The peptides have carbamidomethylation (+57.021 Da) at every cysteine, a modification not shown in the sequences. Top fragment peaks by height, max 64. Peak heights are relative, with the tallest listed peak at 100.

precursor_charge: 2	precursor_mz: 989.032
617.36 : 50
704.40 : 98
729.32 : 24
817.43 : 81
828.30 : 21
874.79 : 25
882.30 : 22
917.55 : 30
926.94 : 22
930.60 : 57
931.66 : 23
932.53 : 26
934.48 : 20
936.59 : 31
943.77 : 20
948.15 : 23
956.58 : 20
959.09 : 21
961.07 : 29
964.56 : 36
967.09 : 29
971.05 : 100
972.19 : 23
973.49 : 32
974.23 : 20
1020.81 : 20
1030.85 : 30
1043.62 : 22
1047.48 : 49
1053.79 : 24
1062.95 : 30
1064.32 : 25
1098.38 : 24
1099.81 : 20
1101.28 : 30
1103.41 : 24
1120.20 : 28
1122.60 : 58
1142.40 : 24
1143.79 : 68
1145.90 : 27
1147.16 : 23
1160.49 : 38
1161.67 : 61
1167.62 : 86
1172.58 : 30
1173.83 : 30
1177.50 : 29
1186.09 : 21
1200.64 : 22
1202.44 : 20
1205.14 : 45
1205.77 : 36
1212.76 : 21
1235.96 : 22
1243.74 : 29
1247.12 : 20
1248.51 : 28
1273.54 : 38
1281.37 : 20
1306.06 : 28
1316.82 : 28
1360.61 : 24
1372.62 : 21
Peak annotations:
617.36 y(5)+
704.40 y(6)+
817.43 y(7)+
930.60 y(8)+
1043.62 y(9)+
1172.58 y(10)+
1243.74 y(11)+
1372.62 y(12)+
934.48 b(8)+
1047.48 b(9)+
1160.49 b(10)+
1273.54 b(11)+
1360.61 b(12)+
Hits:
1. DLTFQEAEILLSDLTLR: 0.99
Formula: C88H145N21O30
Matched intensity: 26%
Backbone bonds with an ion: 8 of 16
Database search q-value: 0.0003
Neutral mass: 1976.049 Da

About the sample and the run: Sampled organism(s): Magallana gigas. Conditions of this sample: material: gill mitochondria; extract: phosphoprotein-enriched mitochondrial proteins. enzyme=trypsin. Fragment tolerance: 0.5 m/z.